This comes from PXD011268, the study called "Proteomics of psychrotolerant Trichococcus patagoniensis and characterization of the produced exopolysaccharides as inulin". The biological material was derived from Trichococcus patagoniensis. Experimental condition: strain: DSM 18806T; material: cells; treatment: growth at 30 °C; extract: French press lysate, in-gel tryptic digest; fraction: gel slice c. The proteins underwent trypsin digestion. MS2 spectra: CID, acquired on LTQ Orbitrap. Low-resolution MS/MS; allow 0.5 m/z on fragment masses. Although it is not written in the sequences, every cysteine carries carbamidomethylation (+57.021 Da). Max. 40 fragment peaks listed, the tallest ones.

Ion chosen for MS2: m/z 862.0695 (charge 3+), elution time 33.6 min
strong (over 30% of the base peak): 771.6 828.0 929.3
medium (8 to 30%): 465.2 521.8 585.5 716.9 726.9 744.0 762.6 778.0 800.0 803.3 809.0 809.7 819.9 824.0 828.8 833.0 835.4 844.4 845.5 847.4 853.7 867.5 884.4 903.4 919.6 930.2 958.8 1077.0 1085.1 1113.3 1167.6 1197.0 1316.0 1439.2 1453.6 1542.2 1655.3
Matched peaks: 929.3 y9 | 465.2 y9++ | 1113.3 y11 | 1085.1 b9 | 1542.2 b14 | 771.6 b14++ | 1655.3 b15 | 828.0 b15++ | 824.0 b7-H2O | 762.6 b14-H2O++ | 1167.6 b22-H2O++ | 930.2 y9 isotope
Candidate: YADYSEIQDGDTIAIPNDVTNGGR
Confidence: weak, 60%
Observed mass: 2583.187 Da